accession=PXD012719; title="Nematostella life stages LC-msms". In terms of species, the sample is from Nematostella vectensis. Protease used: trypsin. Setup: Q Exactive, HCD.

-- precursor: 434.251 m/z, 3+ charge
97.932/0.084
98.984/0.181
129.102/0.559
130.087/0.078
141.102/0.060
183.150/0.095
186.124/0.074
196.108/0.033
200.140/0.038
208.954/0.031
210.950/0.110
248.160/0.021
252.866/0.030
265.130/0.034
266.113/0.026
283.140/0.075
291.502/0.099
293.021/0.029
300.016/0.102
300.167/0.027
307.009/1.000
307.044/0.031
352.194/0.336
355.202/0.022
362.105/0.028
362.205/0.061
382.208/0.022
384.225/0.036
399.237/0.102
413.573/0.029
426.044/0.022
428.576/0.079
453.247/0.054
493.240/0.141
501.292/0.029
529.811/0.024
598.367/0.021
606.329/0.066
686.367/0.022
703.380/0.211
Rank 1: (+57.02)-NKVAKPLMNTK (uncertain); alternatively NK(+57.02)VAKPLMNTK (outside chance)
The site of the modification is ambiguous.
Measured neutral mass: 1299.731 Da
Peak labels under the best match: 129.102 [y1-H2O], 130.087 [y1-NH3], 248.160 [y2], 283.140 [b2-NH3], 300.167 [b2], 352.194 [y6²⁺], 362.205 [y3], 382.208 [b3-NH3], 399.237 [b3], 428.576 [prec-NH3³⁺], 453.247 [b4-NH3], 493.240 [y4], 501.292 [y9²⁺], 598.367 [b5], 606.329 [y5], 703.380 [y6]